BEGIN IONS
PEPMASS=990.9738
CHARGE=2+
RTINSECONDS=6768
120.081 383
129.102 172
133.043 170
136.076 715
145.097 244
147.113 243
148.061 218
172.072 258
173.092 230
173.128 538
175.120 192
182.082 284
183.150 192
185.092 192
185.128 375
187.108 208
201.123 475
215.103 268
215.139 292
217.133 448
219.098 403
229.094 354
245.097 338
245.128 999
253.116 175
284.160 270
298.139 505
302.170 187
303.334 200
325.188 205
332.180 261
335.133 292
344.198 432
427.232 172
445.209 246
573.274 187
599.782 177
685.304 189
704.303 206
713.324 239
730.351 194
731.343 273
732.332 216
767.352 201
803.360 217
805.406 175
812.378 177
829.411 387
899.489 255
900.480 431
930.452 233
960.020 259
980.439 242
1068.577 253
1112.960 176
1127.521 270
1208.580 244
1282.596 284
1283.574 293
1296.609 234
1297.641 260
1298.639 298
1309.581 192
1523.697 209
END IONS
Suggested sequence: GNYPINAVTTM[Oxidation]AETAVIAE, 85%
Modifications: oxidation on M11
Precursor error: -9.1 ppm
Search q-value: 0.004
Measured neutral mass: 1979.933 Da
Order not shown by the fragments: G1-N2, P4-A7, T10-V16
Annotated peaks:
mz,ion
136.076,Imm-Y
148.061,y1+
172.072,b2+
219.098,y2+
332.180,y3+
335.133,b3+
713.324,b7-NH3+
730.351,b7+
812.378,b8-NH3+
829.411,b8+
930.452,b9+

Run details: The proteins had been digested by trypsin. Fragmentation: HCD.